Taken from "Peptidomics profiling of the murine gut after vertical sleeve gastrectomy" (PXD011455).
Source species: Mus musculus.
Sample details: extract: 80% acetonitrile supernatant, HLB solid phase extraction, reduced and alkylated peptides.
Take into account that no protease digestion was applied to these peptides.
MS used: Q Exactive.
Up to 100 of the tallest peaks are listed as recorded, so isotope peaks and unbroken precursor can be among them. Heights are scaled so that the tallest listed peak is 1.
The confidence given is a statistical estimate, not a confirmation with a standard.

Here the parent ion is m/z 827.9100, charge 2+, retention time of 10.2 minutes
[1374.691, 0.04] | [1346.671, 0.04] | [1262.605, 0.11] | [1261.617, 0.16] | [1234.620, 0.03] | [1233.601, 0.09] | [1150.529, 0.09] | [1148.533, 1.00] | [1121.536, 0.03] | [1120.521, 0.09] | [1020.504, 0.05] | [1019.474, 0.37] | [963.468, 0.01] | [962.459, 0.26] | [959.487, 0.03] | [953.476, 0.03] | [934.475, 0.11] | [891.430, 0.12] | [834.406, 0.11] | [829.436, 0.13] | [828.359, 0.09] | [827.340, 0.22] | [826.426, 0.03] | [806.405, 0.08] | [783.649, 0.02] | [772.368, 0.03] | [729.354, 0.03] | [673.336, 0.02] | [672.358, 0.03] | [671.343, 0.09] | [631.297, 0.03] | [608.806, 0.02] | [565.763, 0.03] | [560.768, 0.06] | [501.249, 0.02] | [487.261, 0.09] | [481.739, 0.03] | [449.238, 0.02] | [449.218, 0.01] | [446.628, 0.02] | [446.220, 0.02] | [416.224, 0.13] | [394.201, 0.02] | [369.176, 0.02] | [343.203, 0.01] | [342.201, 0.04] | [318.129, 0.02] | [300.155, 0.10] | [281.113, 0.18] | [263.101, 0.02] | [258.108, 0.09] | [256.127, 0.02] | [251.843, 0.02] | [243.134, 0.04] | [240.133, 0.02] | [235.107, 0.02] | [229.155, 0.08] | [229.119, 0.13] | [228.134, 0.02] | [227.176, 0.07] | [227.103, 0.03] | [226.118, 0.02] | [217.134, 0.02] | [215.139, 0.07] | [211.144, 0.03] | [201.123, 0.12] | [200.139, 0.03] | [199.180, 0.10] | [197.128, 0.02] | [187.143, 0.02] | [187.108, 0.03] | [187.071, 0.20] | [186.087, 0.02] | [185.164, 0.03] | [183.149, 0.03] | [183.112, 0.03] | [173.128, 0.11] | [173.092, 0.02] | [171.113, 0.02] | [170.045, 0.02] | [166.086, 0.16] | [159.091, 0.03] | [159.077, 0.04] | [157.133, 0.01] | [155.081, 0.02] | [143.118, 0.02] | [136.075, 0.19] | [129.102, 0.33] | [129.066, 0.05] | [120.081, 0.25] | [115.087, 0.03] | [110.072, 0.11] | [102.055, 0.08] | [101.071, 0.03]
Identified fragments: b12 = 1148.533 | b11 = 1019.474 | b10 = 962.459 | F immonium = 120.081 | internal GE = 187.071 | Y immonium = 136.075 | y2 = 281.113 | b13 = 1261.617 | y1 = 166.086 | b4 = 416.224 | internal LD = 229.119 | internal LD-CO = 201.123 | b9 = 891.430 | b8 = 834.406 | a10 = 934.475 | internal LL-CO = 199.180 | internal GEL = 300.155 | b7 = 671.343 | internal AGE = 258.108 | y11-H2O = 1150.529 | b5 = 487.261 | E immonium = 102.055 | internal LL = 227.176 | internal EL-CO = 215.139 | internal GA = 129.066 | internal EL = 243.134 | internal LLD = 342.201 | b2 = 159.077 | b14 = 1374.691 | internal GA-CO = 101.071 | b10^2+ = 481.739 | b12-H2O^2+ = 565.763 | b9^2+ = 446.220 | b11-H2O^2+ = 501.249 | y3 = 394.201 | y2-H2O = 263.101 | internal APS = 256.127 | internal GAG = 186.087 | internal LLD iso1 = 343.203 | b10 iso1 = 963.468
Peptide call: GTTRAPSYGAGELLDF - 99%
Chemical formula: C73H111N19O25
Cleavages seen: 12 of 15
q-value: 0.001
Species: Mus musculus
Residues whose order the peaks leave open: G1-T2, T3-R4, P6-S7